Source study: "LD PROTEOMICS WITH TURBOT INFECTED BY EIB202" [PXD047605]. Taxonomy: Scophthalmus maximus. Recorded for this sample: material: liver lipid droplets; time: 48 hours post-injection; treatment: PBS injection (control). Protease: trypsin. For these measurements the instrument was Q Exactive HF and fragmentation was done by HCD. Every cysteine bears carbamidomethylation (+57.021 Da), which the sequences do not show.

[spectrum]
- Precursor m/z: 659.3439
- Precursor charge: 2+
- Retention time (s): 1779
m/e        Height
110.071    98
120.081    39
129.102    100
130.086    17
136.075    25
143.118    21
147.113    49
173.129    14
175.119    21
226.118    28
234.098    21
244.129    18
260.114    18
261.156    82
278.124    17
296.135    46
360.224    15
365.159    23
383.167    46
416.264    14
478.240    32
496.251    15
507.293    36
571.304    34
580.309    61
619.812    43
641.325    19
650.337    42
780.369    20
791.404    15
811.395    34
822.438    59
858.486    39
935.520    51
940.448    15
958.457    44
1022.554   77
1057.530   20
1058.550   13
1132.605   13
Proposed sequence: GTHSISLDFVNK
Confidence: 99%
Modified residues: none | Formula: C58H92N16O19 | Mass error: +0.6 ppm | Cleavages seen: 8 of 11
Assigned peaks: 147.11 is y1 | 261.16 is y2 | 360.22 is y3 | 507.29 is y4 | 822.44 is y7 | 935.52 is y8 | 1022.55 is y9 | 580.31 is y10++ | 296.14 is b3 | 383.17 is b4 | 496.25 is b5 | 811.40 is b8 | 958.46 is b9 | 1057.53 is b10 | 129.10 is y1-H2O | 130.09 is y1-NH3 | 244.13 is y2-NH3 | 571.30 is y10-H2O++ | 278.12 is b3-H2O | 365.16 is b4-H2O | 478.24 is b5-H2O | 940.45 is b9-H2O | 650.34 is precursor-H2O++ | 110.07 is H immonium | 120.08 is F immonium